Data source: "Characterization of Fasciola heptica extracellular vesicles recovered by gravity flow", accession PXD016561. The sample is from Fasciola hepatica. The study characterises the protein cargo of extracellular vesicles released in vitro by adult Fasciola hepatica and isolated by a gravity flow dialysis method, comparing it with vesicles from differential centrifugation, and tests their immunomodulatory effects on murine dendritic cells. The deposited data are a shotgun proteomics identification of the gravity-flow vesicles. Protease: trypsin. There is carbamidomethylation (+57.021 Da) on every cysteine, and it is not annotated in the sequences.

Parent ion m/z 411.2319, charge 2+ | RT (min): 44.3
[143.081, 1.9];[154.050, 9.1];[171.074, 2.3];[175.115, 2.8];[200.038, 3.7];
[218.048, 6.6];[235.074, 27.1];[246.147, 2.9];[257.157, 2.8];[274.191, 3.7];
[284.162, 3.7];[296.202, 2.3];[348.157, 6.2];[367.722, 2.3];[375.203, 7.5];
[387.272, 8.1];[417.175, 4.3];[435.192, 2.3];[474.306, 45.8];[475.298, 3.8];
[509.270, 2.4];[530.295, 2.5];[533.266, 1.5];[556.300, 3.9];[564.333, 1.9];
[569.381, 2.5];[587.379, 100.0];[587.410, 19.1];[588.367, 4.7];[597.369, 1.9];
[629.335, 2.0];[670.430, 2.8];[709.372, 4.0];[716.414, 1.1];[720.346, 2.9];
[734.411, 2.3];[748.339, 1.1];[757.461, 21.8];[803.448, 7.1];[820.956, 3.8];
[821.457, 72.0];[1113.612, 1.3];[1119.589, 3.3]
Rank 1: SM(ox)LSIVR 99%
Calculated monoisotopic mass: 820.4477 Da | Precursor mass error: +1.9 ppm | Share of listed intensity explained: 70% | Bonds covered: 5 of 6 | Source protein: Annexin (D915_007003, A0A4E0RZC0) | Residues: 827-833 | Organism: Fasciola hepatica | Order taken from the database: V6-R7
Identified fragments: 274.19 (y2), 387.27 (y3), 474.31 (y4), 587.38 (y5), 734.41 (y6), 367.72 (y6^2), 235.07 (b2), 348.16 (b3), 435.19 (b4), 257.16 (y2-NH3), 569.38 (y5-H2O), 670.43 (y6-CH4SO), 716.41 (y6-H2O), 284.16 (b3-CH4SO), 417.18 (b4-H2O), 629.34 (b6-H2O), 821.46 (precursor)